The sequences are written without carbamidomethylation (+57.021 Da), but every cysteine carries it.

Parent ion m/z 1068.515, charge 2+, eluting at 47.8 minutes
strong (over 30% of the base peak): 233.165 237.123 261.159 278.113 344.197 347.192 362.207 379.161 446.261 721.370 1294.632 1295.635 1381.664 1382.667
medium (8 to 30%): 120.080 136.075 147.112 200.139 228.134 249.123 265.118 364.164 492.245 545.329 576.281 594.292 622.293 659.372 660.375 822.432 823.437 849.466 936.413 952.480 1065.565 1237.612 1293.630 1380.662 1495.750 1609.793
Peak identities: y(1) +K at 147.112, y(3) +GC at 364.164, y(6) +PFI at 721.370, y(7) +K at 849.466, immonium F at 120.080, immonium Y at 136.075
Assignment: MIGSFYSQEMLKPFIGCK
Certainty: possible
Observed mass: 2135.015 Da

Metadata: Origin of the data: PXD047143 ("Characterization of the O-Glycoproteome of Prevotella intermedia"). The sample comes from Prevotella intermedia ATCC 25611 = DSM 20706. For digestion, trypsin was used. Acquired on Orbitrap Fusion Lumos.